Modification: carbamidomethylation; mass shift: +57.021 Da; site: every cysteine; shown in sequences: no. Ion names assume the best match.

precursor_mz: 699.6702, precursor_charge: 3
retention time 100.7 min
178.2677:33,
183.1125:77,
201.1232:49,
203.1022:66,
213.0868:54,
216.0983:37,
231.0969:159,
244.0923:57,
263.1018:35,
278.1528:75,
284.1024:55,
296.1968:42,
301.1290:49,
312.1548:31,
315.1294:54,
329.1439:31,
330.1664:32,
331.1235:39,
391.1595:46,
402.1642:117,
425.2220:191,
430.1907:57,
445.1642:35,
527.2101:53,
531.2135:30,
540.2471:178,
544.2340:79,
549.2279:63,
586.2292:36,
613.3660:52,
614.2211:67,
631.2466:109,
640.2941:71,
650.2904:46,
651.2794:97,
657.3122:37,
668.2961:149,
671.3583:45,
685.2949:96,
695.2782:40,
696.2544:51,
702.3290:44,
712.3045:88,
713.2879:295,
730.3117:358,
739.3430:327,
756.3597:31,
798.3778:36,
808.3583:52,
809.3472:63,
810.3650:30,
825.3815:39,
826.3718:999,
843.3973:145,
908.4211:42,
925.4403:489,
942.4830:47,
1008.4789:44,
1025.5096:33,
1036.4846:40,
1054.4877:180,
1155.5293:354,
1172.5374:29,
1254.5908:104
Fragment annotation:
mz,ion
278.1528,y2
425.2220,y3
540.2471,y4
668.2961,y5
739.3430,y6
826.3718,y7
925.4403,y8
1054.4877,y9
1155.5293,y10
1254.5908,y11
301.1290,b2
631.2466,b5
730.3117,b6
843.3973,b7
1172.5374,b10
650.2904,y5-H2O
651.2794,y5-NH3
808.3583,y7-H2O
809.3472,y7-NH3
908.4211,y8-NH3
1036.4846,y9-H2O
284.1024,b2-NH3
614.2211,b5-NH3
712.3045,b6-H2O
713.2879,b6-NH3
825.3815,b7-H2O
1025.5096,b9-H2O
183.1125,int VT-H2O
201.1232,int VT
203.1022,int TE-CO
213.0868,int TE-H2O
216.0983,int NT
231.0969,int TE
244.0923,int QD
263.1018,int DF
312.1548,int VTE-H2O
315.1294,int AQD
329.1439,int DNV
330.1664,int VTE
331.1235,int NTD
391.1595,int QDF
430.1907,int TDNV
445.1642,int NTDN
Matches: {"WNTDNVLVTEVSAQDFMK": "99%"}
Modifications: none
Elemental formula: C92H141N23O31S
Precursor error: +0.1 ppm
Backbone bonds with an ion: 13 of 17
Protein: Uncharacterized protein (g.21870, A0A1B6G7T5)
Location: 74-91
Observed mass: 2095.989 Da
Order taken from the database: W1-N2, T3-N5, M17-K18

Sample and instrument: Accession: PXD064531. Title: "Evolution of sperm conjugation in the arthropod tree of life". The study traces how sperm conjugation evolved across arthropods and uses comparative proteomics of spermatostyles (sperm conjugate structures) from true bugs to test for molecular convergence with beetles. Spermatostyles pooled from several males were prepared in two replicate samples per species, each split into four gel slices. Sample details: organism: Cuerna striata; material: spermatostyles (pooled from several males); extract: SDS-PAGE gel slice, in-gel tryptic digest; fraction: gel slice 2. The protease here was trypsin. Analysis was carried out on Orbitrap Fusion Lumos.